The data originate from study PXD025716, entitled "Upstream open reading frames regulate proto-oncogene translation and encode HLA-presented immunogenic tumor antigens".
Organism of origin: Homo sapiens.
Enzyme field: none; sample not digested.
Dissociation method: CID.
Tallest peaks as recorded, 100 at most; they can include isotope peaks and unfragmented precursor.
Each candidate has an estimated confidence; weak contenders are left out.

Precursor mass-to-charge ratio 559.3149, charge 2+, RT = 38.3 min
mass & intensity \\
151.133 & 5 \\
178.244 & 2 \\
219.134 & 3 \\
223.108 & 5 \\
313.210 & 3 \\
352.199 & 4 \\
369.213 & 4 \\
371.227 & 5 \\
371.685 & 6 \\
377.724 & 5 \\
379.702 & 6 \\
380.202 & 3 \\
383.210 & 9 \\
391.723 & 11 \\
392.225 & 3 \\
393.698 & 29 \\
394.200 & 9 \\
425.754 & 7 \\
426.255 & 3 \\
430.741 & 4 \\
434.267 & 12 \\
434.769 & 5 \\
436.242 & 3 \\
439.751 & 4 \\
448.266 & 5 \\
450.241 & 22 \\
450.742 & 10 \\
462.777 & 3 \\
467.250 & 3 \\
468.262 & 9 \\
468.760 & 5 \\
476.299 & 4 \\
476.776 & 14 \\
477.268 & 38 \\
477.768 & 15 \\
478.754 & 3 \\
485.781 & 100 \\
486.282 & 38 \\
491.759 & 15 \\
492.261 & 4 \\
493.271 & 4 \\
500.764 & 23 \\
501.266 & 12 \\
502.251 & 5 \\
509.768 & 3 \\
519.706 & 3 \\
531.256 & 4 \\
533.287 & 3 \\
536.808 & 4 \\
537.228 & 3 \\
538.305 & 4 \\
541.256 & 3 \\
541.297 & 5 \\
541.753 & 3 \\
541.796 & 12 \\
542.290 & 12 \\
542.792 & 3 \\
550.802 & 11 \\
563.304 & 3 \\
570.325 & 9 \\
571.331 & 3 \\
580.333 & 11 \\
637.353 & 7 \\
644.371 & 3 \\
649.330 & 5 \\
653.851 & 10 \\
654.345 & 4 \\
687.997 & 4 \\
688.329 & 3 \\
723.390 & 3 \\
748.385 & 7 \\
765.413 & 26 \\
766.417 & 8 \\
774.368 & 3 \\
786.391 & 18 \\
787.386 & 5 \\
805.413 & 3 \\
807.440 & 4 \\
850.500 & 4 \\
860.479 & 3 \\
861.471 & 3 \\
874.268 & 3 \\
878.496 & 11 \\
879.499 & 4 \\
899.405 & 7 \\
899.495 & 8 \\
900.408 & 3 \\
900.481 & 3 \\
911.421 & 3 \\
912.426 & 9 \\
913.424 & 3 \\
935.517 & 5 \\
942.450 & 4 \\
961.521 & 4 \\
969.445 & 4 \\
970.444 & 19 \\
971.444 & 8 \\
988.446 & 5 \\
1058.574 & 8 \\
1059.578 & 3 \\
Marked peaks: y(2) 223.108, b(2) 313.210, b(7)-NH3(2+) 383.210, b(7)(2+) 391.723, b(7)(2+) iso1 392.225, b(8)-NH3(2+) 439.751, b(8)(2+) 448.266, b(4)-NH3 467.250, b(9)-NH3(2+) 468.262, b(9)-NH3(2+) iso1 468.760, b(9)(2+) 476.776, p-NH3(2+) 550.802, b(5)-NH3 580.333, b(6)-NH3 637.353, b(7)-NH3 765.413, b(7)-NH3 iso1 766.417, y(8) 805.413, b(8)-NH3 878.496, b(8)-NH3 iso1 879.499, b(9)-NH3 935.517, y(9) 961.521
Best candidate: RRNGLGQLGF (near certain)
PTMs: none; Elemental formula: C48H80N18O13; Monoisotopic mass: 1116.6152 Da; Error: +0.0 ppm; Bonds covered: 5 of 9; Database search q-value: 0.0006; Observed mass: 1116.615 Da